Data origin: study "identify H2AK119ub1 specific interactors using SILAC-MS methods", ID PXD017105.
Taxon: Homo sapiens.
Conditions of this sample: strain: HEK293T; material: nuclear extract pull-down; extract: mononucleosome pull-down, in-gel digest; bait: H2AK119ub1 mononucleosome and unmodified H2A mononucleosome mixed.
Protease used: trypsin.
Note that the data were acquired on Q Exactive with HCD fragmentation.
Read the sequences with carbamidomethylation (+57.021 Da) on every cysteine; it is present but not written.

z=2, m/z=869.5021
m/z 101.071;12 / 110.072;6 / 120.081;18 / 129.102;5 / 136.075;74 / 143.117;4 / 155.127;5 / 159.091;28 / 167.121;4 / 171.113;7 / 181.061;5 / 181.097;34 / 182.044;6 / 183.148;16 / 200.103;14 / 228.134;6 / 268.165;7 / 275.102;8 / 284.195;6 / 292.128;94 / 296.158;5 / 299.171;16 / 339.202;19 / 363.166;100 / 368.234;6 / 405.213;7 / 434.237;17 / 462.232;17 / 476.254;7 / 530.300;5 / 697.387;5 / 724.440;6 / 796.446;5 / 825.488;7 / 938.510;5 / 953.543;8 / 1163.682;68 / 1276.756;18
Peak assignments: y1 155.127, y4 368.234, y8 724.440, y9 825.488, y10 953.543, y12 1163.682, y13 1276.756, b2 292.128, b3 363.166, b4 462.232, b2-NH3 275.102, a4 434.237, internal-AV-CO 143.117, internal-AV 171.113, internal-QA 200.103, internal-AVL 284.195, internal-QAV 299.171, internal-PIQ 339.202, imm(Q) 101.071, imm(Y) 136.075
Candidate: YQAVLPIQTGSLVAAAK(+8) - 0.99
PTMs: a heavy SILAC label on K17; Formula: C73[13C]6H132N18[15N]2O23; Calculated mass: 1736.9916 Da; Share of listed intensity explained: 75%; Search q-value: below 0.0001; Protein match: Male-specific lethal 1 homolog (MSL1, Q68DK7); Residues: 131-147; Species: Homo sapiens; Measured neutral mass: 1736.990 Da; Order not fixed by the main ion series: Y1-Q2, P6-I7, G10-V13